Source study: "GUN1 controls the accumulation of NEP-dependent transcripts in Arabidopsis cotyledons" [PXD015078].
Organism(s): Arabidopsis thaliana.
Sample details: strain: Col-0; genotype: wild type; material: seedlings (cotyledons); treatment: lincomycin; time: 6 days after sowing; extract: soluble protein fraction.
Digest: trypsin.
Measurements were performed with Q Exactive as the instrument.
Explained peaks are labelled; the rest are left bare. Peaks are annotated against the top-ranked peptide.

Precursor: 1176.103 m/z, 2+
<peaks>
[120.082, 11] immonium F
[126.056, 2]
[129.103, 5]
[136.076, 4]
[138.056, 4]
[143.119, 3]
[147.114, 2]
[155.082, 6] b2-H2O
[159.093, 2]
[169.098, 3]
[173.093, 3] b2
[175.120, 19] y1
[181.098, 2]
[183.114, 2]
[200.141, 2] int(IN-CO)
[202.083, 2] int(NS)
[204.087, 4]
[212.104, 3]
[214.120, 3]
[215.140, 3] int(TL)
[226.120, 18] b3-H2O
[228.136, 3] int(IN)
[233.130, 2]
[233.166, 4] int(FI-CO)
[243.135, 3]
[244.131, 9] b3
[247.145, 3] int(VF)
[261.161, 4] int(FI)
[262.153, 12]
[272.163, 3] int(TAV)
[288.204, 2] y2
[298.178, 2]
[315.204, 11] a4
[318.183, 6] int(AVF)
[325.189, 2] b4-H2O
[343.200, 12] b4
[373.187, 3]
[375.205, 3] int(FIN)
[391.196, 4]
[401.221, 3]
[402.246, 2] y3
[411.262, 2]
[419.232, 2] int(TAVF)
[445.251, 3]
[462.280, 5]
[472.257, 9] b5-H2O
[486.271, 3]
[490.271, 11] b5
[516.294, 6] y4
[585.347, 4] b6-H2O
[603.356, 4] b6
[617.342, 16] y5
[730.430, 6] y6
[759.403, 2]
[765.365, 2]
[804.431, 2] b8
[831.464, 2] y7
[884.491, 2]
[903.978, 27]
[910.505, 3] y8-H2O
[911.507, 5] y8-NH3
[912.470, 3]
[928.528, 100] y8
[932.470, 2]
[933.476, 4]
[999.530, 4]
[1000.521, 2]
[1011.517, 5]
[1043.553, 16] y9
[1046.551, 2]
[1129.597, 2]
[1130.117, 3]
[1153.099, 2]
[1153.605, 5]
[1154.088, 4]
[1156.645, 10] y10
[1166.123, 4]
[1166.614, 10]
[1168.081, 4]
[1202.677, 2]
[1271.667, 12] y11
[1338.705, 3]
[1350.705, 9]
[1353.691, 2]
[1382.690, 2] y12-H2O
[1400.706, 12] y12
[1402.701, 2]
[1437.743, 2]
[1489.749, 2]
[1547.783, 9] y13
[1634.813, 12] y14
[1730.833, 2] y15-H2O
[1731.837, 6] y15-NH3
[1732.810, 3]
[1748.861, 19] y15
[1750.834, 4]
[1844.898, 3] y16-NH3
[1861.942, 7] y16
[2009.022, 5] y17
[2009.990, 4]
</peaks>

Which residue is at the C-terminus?
The residue is arginine (R).

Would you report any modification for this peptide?
Negative.

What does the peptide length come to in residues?
21 residues.

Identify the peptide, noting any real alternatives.
1) ATAVFINSFEDLDPTLTNNLR - 0.99

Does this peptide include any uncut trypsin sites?
No.

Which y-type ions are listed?
y1, y2, y3, y4, y5, y6, y7, y8, y9, y10, y11, y12, y13, y14, y15, y16 and y17.

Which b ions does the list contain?
b2, b3, b4, b5, b6 and b8.